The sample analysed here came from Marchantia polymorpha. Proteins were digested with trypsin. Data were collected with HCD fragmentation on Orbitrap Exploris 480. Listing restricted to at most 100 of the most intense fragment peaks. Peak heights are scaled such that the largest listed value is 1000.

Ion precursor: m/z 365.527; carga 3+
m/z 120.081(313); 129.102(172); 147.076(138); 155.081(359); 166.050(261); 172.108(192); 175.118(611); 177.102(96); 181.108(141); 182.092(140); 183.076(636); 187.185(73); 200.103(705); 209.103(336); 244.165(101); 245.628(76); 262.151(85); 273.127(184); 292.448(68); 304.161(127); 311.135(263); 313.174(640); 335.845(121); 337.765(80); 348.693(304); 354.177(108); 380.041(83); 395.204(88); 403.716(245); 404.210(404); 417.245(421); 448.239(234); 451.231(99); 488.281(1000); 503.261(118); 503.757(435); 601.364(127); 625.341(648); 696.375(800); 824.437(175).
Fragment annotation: 175.118 = y1 +R; 304.161 = y2 +E; 417.245 = y3 +L; 488.281 = y4 +A; 625.341 = y5 +H; 313.174 = y5(2+); 696.375 = y6 +A; 348.693 = y6(2+); 824.437 = y7 +Q; 448.239 = y8(2+) +A; 200.103 = b2 +AQ; 403.716 = y7-H2O(2+); 404.210 = y7-NH3(2+); 503.261 = y9-H2O(2+); 503.757 = y9-NH3(2+); 182.092 = b2-H2O; 183.076 = b2-NH3; 172.108 = a2; 181.108 = internal AH-CO; 209.103 = internal AH; 451.231 = internal HALE
Plausible peptides:
#1 AQAQAHALER [99%]
Monoisotopic mass: 1093.5629 Da; Explained intensity: 75%; Bonds covered: 8 of 9; Measured neutral mass: 1093.559 Da; Specificity: one end was not made by the enzyme; Residues whose order the peaks leave open: A1-Q2